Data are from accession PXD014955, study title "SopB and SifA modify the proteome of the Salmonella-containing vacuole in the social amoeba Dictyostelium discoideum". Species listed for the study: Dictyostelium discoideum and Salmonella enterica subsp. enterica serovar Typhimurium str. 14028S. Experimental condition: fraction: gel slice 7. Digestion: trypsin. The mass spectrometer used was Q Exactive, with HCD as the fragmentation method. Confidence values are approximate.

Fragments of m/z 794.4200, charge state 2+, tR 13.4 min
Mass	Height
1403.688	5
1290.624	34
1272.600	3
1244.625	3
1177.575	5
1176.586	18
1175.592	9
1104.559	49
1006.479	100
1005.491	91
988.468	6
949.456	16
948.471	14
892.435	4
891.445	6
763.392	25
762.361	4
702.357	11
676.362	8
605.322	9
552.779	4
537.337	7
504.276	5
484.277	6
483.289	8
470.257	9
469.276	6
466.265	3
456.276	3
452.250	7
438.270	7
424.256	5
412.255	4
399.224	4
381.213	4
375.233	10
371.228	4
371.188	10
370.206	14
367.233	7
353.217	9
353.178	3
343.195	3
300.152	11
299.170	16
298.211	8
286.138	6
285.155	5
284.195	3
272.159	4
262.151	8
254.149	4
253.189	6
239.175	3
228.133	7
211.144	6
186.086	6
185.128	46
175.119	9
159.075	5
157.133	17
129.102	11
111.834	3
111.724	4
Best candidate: LALN[+0.9840]AVGGQSATELSR (confidence 0.50); else LALNAVGGQ[+0.9840]SATELSR (confidence 0.05)
Annotated peaks (top candidate): 157.13: a2; 159.08: internal-SA; 175.12: y1; 185.13: b2; 186.09: internal-GQ; 228.13: internal-AVG; 262.15: y2; 285.16: internal-AVGG; 286.14: internal-N[+0.9840]AV; 298.21: b3; 300.15: internal-ALN[+0.9840]; 371.19: internal-ALN[+0.9840]A; 375.23: y3; 399.22: internal-LN[+0.9840]AV; 456.28: a5; 466.27: b5-H2O; 484.28: b5; 504.28: y4; 552.78: y11(2+); 605.32: y5; 676.36: y6; 702.36: y14(2+); 763.39: y7; 891.45: y8; 948.47: y9; 988.47: y10-NH3; 1005.49: y10; 1104.56: y11; 1175.59: y12; 1290.62: y13